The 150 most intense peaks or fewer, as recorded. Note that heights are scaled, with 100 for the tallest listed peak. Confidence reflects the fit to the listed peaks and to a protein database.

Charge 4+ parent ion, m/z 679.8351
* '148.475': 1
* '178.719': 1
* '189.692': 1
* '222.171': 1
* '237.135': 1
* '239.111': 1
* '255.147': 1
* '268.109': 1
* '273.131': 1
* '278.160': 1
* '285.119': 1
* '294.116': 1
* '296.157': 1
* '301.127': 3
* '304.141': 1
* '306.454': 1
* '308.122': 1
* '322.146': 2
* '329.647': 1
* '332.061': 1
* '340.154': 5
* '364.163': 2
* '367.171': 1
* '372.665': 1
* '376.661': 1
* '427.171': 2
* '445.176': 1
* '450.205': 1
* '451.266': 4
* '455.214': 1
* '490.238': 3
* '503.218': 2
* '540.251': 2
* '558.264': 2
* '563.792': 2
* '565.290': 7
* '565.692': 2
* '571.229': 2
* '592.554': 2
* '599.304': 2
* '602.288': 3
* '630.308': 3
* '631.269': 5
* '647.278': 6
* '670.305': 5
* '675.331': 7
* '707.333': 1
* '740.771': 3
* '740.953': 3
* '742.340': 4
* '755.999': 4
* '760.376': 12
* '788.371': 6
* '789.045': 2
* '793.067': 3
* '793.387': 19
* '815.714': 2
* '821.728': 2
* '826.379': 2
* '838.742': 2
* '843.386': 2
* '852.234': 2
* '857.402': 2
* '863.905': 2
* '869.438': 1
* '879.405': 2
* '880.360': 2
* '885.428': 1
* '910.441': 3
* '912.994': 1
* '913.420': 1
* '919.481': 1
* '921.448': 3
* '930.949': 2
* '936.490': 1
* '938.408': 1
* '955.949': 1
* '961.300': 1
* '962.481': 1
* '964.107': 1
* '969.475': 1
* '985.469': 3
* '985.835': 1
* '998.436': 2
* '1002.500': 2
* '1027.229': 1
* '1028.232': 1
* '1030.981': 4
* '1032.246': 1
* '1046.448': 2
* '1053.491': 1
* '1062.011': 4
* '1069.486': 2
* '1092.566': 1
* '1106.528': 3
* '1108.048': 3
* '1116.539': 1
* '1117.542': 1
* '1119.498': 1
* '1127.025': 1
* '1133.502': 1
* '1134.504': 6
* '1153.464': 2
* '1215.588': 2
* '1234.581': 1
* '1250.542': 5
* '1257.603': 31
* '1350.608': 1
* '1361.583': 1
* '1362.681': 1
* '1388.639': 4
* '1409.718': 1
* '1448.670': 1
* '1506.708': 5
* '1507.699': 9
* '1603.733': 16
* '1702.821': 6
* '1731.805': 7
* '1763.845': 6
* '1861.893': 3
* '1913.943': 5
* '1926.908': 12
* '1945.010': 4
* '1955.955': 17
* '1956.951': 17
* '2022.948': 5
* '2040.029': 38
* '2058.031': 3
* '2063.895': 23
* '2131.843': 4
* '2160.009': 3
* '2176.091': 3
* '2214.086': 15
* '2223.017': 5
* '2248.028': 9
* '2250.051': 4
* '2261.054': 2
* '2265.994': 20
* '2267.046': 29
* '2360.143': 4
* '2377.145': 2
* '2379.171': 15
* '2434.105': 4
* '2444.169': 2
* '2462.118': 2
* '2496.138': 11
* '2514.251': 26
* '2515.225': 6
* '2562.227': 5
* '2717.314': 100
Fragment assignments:
y2 +VH: 255.147
y4 +PV: 451.266
y12: 1388.639
y14 +SQ: 1603.733
y20: 2214.086
y21 +Y: 2377.145
y21^3: 793.067
y22 +H: 2514.251
y22^2: 1257.603
y22^3: 838.742
b3 +TTH: 340.154
b4 +Y: 503.218
b6 +GS: 647.278
b7 +L: 760.376
b8 +P: 857.402
b9 +Q: 985.469
b18: 2022.948
b21^3 +ENP: 788.371
b22 +V: 2462.118
y2-18: 237.135
y11-17: 1234.581
y14-18^2: 793.387
y16-18^2: 921.448
y21-17: 2360.143
b3-18: 322.146
b7-18: 742.340
b13-17: 1448.670
b20-18: 2248.028
b22-18: 2444.169
p-18^4: 675.331
internal-YGS: 308.122
Likeliest peptide: TTHYGSLPQKSQHGRTQDENPVVH
P(correct): 99%
Modified residues: none | Elemental formula: C115H178N38O39 | Monoisotopic mass: 2715.3113 Da | Matched intensity: 27% | Protein: Myelin basic protein (Mbp, P04370)

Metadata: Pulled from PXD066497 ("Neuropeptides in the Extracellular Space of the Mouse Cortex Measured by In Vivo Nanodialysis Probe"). The sample was obtained from Mus musculus. Neuropeptides in the extracellular space of mouse primary somatosensory cortex were sampled in vivo with a membrane-free silicon nanodialysis probe and analysed by LC-MS (DDA-PASEF discovery, PRM-PASEF targeted). Somatosensory cortex tissue extracts were analysed by DDA to build a spectral library and to compare peptides with local mRNA expression. A protease was not used on the sample before the peptides were measured. Analysis was carried out on timsTOF Pro.